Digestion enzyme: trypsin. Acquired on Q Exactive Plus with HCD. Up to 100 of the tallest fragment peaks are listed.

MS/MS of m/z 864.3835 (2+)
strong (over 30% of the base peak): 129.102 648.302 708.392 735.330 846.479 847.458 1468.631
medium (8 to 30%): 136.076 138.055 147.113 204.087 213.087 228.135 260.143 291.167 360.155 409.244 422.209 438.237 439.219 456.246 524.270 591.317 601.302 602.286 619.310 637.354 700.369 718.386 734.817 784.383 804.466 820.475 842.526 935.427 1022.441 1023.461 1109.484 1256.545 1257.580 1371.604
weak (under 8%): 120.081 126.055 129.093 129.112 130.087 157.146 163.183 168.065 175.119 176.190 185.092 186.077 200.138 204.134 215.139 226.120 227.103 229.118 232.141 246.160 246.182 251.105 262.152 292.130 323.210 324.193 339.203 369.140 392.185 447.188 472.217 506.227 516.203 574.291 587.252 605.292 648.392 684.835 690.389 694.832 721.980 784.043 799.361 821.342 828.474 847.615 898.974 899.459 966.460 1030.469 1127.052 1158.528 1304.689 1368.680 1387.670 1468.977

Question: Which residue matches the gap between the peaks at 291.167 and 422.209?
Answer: Observed difference: 131.042. Matching residue: methionine (M). Residue mass: 131.040.

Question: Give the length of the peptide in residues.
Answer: Peptide length = 16 residues.

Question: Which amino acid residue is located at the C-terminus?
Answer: Lysine [K].

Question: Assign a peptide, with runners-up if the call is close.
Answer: MKPDFSSAESPEMSGK
Estimated probability: 99%

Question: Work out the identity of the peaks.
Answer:
129.102 y1-H2O
1468.631 y14
648.302 y6
735.330 y7
1109.484 y11
734.817 y14++
1022.441 y10
1256.545 y12
360.155 int PDF
935.427 y9
260.143 b2
147.113 y1
291.167 y3
422.209 y4
204.134 y2
130.087 y1-NH3
447.188 int PDFS
120.081 imm(F)
472.217 b4

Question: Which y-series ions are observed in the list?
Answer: y1, y2, y3, y4, y6, y7, y9, y10, y11, y12 and y14.

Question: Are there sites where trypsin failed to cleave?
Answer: None were missed.

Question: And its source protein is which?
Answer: Dehydrogenase/reductase SDR family member 1 (Dhrs1, Q99L04), residues 219 to 234.

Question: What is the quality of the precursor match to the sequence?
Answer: The deviation from the calculated m/z of 864.3844 is -1.0 ppm.